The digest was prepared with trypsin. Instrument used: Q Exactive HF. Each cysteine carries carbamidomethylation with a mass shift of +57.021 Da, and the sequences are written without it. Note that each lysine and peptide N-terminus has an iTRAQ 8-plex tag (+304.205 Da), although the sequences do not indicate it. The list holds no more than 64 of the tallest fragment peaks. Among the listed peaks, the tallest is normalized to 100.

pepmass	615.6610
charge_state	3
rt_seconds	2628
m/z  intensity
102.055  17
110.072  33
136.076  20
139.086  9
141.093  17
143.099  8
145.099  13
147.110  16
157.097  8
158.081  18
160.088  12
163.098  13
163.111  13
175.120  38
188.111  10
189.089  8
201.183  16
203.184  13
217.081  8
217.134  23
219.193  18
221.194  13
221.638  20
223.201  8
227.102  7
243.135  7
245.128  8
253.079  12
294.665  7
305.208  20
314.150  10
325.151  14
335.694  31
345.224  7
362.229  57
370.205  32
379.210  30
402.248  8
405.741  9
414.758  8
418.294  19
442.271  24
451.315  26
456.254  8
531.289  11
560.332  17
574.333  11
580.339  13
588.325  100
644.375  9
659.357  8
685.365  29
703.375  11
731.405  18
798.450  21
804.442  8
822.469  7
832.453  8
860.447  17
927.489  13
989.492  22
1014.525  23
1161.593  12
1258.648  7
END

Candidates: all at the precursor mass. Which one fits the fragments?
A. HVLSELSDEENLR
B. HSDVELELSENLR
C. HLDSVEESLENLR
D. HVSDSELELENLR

It is C, HLDSVEESLENLR. The b and y ion matches total 5 for A, 7 for B, 11 for C and 6 for D.

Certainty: 0.99
Peak annotations: 102.055 (imm. E), 110.072 (imm. H), 175.120 (y1), 221.638 (b1++), 335.694 (b3++), 370.205 (b4-H2O++), 379.210 (b4++), 402.248 (y3), 442.271 (b1), 531.289 (y4), 644.375 (y5), 731.405 (y6), 860.447 (y7), 989.492 (y8)